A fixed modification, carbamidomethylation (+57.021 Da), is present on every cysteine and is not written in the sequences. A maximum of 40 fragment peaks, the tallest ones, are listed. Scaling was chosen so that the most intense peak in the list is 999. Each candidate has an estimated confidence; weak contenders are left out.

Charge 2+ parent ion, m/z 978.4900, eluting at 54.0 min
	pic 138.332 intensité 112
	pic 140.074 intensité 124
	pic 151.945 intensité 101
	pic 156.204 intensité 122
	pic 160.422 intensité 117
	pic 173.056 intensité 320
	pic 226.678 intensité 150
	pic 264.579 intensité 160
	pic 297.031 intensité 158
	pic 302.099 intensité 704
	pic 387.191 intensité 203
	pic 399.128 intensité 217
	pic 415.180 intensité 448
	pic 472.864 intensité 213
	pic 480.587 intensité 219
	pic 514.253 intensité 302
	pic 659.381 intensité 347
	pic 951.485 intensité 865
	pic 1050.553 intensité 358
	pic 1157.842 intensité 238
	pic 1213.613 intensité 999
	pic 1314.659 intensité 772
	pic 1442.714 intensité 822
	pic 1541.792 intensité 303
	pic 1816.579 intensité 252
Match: GDELVQTYVYEGVEAKR
Match probability: 99%
Also possible: none
PTMs: none
Error: +0.9 ppm
Matched intensity: 72%
Bonds covered: 9 of 16
Species: Homo sapiens
Order not shown by the fragments: G1-D2, Y10-E11, G12-R17
Identified fragments: {"1213.613": "y_10+", "951.485": "y_8+", "1442.714": "y_12+", "1314.659": "y_11+", "302.099": "b_3+", "415.180": "b_4+", "1050.553": "y_9+", "659.381": "y_6+", "173.056": "b_2+", "1541.792": "y_13+", "514.253": "b_5+"}

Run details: Biological source: Homo sapiens. The fragmentation method was HCD.